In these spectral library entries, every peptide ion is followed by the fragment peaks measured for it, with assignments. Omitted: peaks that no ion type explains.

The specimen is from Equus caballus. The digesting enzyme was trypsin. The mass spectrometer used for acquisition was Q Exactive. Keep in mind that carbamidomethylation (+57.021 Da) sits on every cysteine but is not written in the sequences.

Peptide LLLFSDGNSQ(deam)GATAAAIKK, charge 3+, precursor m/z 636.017
<pre>
120.081/63 (immonium F);
129.103/43 (y1-H2O);
130.087/9 (y1-NH3);
143.082/16 (AA internal);
145.097/6 (AT-CO internal);
147.113/16 (y1);
155.082/6 (AT-H2O internal);
173.092/7 (AT internal);
199.181/100 (a2);
203.066/6 (SD internal);
212.103/6 (GAT-H2O internal);
227.176/69 (b2);
230.114/8 (GAT internal);
233.165/25 (LF-CO internal);
258.109/25 (Q(deam)GA internal);
261.160/9 (LF internal);
275.208/19 (y2);
315.166/7 (ATAA internal);
340.260/6 (b3);
388.292/6 (y3);
459.330/8 (y4);
530.366/10 (y5);
601.404/9 (y6);
702.449/10 (y7);
783.891/6 (y16^2);
830.508/20 (y9);
959.550/6 (y10);
1046.582/7 (y11);
1419.708/8 (y15)
</pre>
Confidence: 0.98